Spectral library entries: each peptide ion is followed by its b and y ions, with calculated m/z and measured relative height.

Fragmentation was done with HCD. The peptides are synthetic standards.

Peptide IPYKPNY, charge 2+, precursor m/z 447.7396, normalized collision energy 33
182.081; 0.26 (y1)
211.144; 0.03 (b2)
296.124; 0.06 (y2)
391.198; 1.00 (y6^2+)
393.177; 0.78 (y3)
521.272; 0.25 (y4)
684.335; 0.30 (y5)
713.398; 0.02 (b6)
781.388; 0.28 (y6)

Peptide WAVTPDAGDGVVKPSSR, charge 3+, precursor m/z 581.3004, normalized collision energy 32
175.119; 0.02 (y1)
258.124; 0.39 (b2)
357.192; 0.07 (b3)
415.248; 0.04 (y8^2+)
446.236; 0.27 (y4)
458.240; 0.03 (b4)
472.762; 0.02 (y9^2+)
501.272; 0.03 (y10^2+)
536.791; 0.21 (y11^2+)
574.331; 0.11 (y5)
594.304; 0.12 (y12^2+)
642.831; 1.00 (y13^2+)
673.399; 0.14 (y6)
693.355; 0.37 (y14^2+)
742.889; 0.10 (y15^2+)
772.468; 0.02 (y7)
778.407; 0.09 (y16^2+)
829.489; 0.11 (y8)
944.516; 0.03 (y9)
1001.537; 0.06 (y10)
1072.575; 0.04 (y11)
1187.601; 0.04 (y12)
1284.654; 0.06 (y13)

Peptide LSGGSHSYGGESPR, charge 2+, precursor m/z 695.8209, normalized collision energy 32
175.119; 0.09 (y1)
201.123; 0.05 (b2)
272.172; 0.13 (y2)
315.166; 0.03 (b4)
359.204; 0.30 (y3)
402.198; 0.04 (b5)
488.246; 0.03 (y4)
495.225; 0.42 (y9^2+)
538.741; 0.12 (y10^2+)
539.257; 0.25 (b6)
567.252; 0.16 (y11^2+)
595.763; 0.64 (y12^2+)
602.289; 0.42 (y6)
626.289; 0.12 (b7)
639.279; 0.99 (y13^2+)
765.353; 0.58 (y7)
789.353; 0.09 (b8)
846.374; 0.04 (b9)
852.385; 1.00 (y8)
989.444; 0.26 (y9)
1032.438; 0.08 (b11)
1076.476; 0.05 (y10)
1119.470; 0.07 (b12)
1133.497; 0.07 (y11)
1190.518; 0.12 (y12)
1277.551; 0.06 (y13)